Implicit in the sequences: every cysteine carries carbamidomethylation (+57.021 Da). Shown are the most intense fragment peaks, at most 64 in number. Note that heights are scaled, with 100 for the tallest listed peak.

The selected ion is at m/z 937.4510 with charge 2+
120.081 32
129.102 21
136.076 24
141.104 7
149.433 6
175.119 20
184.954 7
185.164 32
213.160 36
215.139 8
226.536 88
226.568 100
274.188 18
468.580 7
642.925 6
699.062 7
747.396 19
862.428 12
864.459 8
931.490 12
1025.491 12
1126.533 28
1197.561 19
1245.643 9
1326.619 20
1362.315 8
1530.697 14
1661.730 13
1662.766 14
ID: VLMGFEATYDWSWLR, 0.99
Modifications: none | Molecular formula: C89H124N20O23S | Theoretical neutral mass: 1872.8869 Da | Share of listed intensity explained: 46% | Backbone bonds with an ion: 9 of 14 | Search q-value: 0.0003 | Observed mass: 1872.887 Da
Assignments: 175.12 = y1 +R | 747.40 = y5 | 862.43 = y6 +D | 1025.49 = y7 +Y | 1126.53 = y8 +T | 1197.56 = y9 +A | 1326.62 = y10 +E | 1530.70 = y12 +GF | 1661.73 = y13 +M | 213.16 = b2 +VL | 185.16 = a2 | 120.08 = imm. F | 136.08 = imm. Y

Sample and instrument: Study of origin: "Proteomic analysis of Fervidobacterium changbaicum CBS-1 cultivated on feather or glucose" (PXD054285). Origin (species): Fervidobacterium changbaicum. Sample conditions: strain: CBS-1; genome: CP026721. The peptides come from proteins digested with trypsin. Data were collected on Orbitrap Exploris 480.